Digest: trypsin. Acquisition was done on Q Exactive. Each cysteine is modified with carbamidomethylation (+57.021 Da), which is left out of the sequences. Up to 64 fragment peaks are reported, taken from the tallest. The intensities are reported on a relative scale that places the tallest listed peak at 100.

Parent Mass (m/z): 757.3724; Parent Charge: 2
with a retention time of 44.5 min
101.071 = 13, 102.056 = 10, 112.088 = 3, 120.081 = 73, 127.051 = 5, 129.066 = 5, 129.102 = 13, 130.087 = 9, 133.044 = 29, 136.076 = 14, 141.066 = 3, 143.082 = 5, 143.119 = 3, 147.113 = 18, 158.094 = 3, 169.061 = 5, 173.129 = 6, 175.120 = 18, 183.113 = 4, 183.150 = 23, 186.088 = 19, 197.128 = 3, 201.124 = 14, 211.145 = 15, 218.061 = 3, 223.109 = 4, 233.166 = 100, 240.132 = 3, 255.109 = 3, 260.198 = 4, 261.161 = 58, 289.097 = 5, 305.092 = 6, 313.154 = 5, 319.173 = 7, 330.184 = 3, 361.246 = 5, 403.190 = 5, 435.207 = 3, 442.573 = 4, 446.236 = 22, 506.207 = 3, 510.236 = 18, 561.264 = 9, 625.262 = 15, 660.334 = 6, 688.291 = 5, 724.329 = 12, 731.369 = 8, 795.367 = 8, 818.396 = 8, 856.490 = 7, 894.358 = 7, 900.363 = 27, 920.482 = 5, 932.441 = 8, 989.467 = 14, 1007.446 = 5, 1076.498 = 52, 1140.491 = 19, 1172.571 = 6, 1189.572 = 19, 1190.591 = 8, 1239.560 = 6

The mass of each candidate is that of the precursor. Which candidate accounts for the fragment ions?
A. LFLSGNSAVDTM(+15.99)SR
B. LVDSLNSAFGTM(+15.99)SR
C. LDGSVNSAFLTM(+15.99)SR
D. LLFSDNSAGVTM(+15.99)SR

A. A count of matched b and y ions gives 7 for A, 2 for B, 2 for C and 3 for D.

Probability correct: 0.99
Annotation: {"175.12": "y1", "510.24": "y4", "625.26": "y5", "724.33": "y6", "795.37": "y7", "1140.49": "y11", "261.16": "b2", "158.09": "y1-NH3", "446.24": "y4-CH4SO", "561.26": "y5-CH4SO", "660.33": "y6-CH4SO", "731.37": "y7-CH4SO", "818.40": "y8-CH4SO", "932.44": "y9-CH4SO", "989.47": "y10-CH4SO", "1076.50": "y11-CH4SO", "233.17": "a2", "112.09": "imm(R-NH3)", "120.08": "imm(F)"}